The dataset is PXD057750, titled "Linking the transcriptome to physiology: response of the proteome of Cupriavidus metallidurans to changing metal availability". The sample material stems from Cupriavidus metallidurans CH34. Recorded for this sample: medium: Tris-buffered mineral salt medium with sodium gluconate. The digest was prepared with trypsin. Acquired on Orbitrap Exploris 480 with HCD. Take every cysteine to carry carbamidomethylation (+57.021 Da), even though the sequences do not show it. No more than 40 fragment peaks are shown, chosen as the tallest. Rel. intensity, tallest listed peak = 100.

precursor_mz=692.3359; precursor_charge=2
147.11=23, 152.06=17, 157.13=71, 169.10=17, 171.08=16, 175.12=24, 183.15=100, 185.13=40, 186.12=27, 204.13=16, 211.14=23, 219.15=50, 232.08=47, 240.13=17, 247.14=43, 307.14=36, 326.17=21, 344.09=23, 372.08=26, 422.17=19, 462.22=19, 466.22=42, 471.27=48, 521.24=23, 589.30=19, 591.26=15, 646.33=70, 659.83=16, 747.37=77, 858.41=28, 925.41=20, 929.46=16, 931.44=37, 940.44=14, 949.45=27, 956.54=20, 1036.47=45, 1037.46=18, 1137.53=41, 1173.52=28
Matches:
1. PIDEAGPIEADEK (confidence 0.99)
Modified residues: none
Theoretical neutral mass: 1382.6565 Da
Protein's organism: Cupriavidus metallidurans
Fragment assignments: 147.11 -> y_1 | 183.15 -> a_2 | 211.14 -> b_2 | 326.17 -> b_3 | 462.22 -> y_4 | 521.24 -> y_10-NH3(2+) | 591.26 -> y_5 | 858.41 -> y_8 | 929.46 -> y_9 | 1173.52 -> y_11